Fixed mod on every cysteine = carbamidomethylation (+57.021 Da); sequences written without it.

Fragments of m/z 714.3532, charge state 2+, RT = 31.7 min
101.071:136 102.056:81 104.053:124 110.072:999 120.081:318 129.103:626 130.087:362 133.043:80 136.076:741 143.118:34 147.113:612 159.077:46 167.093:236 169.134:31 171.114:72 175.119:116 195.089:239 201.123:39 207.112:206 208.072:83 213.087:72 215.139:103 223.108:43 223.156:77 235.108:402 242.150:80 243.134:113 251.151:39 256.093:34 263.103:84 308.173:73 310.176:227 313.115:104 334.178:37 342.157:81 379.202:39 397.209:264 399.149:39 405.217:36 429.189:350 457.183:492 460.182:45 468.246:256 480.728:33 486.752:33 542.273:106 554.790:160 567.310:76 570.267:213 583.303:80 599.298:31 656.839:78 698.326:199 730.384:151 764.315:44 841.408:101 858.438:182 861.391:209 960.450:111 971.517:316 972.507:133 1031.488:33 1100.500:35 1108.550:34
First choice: DFGHIQYVASYK
ID confidence: 99%
PTMs: none
Formula: C67H94N16O19
Theoretical neutral mass: 1426.6881 Da
Matched intensity: 85%
Cleavages seen: 11 of 11
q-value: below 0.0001
From protein: Lactadherin (Mfge8, P21956)
Taxon: Mus musculus
Measured neutral mass: 1426.692 Da
Residues whose order the peaks leave open: none
Peak annotations: imm. Q (101.07), imm. H (110.07), imm. F (120.08), y_1-H2O (129.10), y_1-NH3 (130.09), imm. Y (136.08), VA-CO internal (143.12), y_1 (147.11), AS internal (159.08), GH-CO internal (167.09), VA internal (171.11), GH internal (195.09), HI-CO internal (223.16), a_2 (235.11), IQ internal (242.15), HI internal (251.15), b_2 (263.10), GHI internal (308.17), y_2 (310.18), YVA internal (334.18), FGH internal (342.16), y_3-H2O (379.20), y_3 (397.21), a_4 (429.19), b_4 (457.18), y_4 (468.25), b_8^2 (480.73), a_5 (542.27), y_9^2 (554.79), y_5 (567.31), b_5 (570.27), y_10^2 (583.30), y_11^2 (656.84), b_6 (698.33), y_6 (730.38), y_7-NH3 (841.41), y_7 (858.44), b_7 (861.39), b_8 (960.45), y_8 (971.52), b_9 (1031.49), b_10-H2O (1100.50)

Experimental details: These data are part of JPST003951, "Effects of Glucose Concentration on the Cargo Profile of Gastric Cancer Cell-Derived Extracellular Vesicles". In terms of species, the sample is from Mus musculus. Sample conditions: strain: GAN-KP gastric cancer cells; material: extracellular vesicles from conditioned medium. Digestion was done with trypsin. The measurements were made on Q Exactive.